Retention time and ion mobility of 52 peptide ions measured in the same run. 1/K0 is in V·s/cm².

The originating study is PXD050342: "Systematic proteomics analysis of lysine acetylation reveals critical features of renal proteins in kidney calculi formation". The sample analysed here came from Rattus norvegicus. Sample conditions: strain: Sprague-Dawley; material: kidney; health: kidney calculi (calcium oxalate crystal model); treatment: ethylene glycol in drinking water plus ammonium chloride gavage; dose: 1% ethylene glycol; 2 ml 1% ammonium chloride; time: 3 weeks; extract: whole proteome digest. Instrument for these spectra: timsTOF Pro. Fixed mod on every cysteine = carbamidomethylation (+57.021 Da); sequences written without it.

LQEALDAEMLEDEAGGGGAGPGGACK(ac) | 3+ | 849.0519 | 63.7 min | 1.104
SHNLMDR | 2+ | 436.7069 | 8.4 min | 0.799
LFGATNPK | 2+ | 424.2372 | 19.4 min | 0.788
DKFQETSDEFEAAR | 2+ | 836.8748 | 27.5 min | 1.068
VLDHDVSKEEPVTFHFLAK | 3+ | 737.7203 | 48.2 min | 1.036
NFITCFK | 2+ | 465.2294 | 43.7 min | 0.826
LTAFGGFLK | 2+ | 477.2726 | 61.8 min | 0.840
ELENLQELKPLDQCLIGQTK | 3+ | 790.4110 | 66.3 min | 0.952
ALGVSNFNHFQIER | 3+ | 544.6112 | 50.3 min | 0.863
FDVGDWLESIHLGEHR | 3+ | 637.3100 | 79.0 min | 0.908
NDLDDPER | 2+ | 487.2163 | 10.1 min | 0.834
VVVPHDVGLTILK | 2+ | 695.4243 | 57.3 min | 1.053
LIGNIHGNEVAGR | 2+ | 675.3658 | 19.5 min | 1.011
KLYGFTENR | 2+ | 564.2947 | 19.5 min | 0.919
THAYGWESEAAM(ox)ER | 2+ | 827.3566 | 21.2 min | 1.070
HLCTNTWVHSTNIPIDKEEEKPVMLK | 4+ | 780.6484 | 44.0 min | 1.076
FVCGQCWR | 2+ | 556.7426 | 26.0 min | 0.882
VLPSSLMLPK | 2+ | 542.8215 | 57.7 min | 0.917
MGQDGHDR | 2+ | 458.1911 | 4.1 min | 0.806
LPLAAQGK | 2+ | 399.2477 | 16.3 min | 0.767
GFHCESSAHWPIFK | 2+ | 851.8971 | 42.3 min | 1.118
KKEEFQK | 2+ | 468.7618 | 4.9 min | 0.811
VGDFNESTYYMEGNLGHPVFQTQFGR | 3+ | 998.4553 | 70.2 min | 1.076
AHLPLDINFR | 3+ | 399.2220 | 55.4 min | 0.765
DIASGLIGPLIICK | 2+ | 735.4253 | 80.7 min | 1.031
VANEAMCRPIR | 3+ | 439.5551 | 13.0 min | 0.772
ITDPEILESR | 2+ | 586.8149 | 36.0 min | 0.929
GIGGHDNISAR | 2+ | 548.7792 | 8.8 min | 0.924
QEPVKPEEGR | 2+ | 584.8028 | 7.6 min | 0.944
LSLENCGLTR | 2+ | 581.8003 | 34.1 min | 0.924
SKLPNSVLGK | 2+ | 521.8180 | 19.3 min | 0.886
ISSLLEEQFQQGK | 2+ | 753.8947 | 48.1 min | 1.044
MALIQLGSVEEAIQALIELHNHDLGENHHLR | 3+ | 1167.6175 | 82.0 min | 1.295
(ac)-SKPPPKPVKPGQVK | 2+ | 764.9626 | 8.0 min | 1.047
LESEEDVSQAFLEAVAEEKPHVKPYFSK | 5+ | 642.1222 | 73.7 min | 0.944
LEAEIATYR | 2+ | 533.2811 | 30.0 min | 0.898
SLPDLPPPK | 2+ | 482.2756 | 34.8 min | 0.823
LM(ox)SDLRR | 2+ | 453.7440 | 12.6 min | 0.845
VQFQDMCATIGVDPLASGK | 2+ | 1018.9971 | 70.6 min | 1.198
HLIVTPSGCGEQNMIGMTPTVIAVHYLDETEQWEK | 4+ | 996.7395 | 79.4 min | 1.174
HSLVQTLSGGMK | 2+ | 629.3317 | 33.7 min | 0.959
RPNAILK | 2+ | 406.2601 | 9.0 min | 0.814
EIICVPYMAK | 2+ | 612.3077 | 58.8 min | 0.945
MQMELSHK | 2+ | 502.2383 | 13.0 min | 0.858
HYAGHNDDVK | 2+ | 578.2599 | 5.6 min | 0.902
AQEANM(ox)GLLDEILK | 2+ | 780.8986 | 76.5 min | 1.066
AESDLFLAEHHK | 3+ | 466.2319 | 22.6 min | 0.777
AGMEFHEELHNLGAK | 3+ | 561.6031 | 33.4 min | 0.853
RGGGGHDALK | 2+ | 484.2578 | 4.1 min | 0.819
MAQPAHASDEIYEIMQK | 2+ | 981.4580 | 50.4 min | 1.188
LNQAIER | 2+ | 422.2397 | 9.6 min | 0.783
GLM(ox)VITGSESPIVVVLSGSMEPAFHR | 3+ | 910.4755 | 80.9 min | 1.172